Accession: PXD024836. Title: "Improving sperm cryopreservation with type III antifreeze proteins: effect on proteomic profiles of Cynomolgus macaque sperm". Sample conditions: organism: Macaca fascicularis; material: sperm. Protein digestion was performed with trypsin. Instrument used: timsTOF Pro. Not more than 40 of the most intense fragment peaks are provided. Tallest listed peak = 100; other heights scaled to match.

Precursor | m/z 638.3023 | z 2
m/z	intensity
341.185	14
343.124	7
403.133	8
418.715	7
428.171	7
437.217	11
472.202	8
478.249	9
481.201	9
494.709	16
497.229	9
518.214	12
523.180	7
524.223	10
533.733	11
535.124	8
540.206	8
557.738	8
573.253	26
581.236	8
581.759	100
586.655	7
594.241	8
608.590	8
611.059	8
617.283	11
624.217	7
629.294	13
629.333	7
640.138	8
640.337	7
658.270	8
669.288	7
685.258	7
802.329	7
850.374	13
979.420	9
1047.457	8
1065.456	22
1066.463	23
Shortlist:
1. IPSQDQEHGHK - likely
Fragment annotation:
341.185	14	?
343.124	7	?
403.133	8	?
418.715	7	?
428.171	7	?
437.217	11	?
472.202	8	?
478.249	9	y4
481.201	9	y8-NH3²⁺
494.709	16	?
497.229	9	?
518.214	12	?
523.180	7	?
524.223	10	?
533.733	11	?
535.124	8	?
540.206	8	?
557.738	8	?
573.253	26	y10-NH3²⁺
581.236	8	?
581.759	100	y10²⁺
586.655	7	?
594.241	8	?
608.590	8	?
611.059	8	?
617.283	11	?
624.217	7	?
629.294	13	prec-H2O²⁺
629.333	7	?
640.138	8	?
640.337	7	?
658.270	8	?
669.288	7	?
685.258	7	?
802.329	7	?
850.374	13	y7
979.420	9	?
1047.457	8	y9-H2O
1065.456	22	y9
1066.463	23	y9 isotope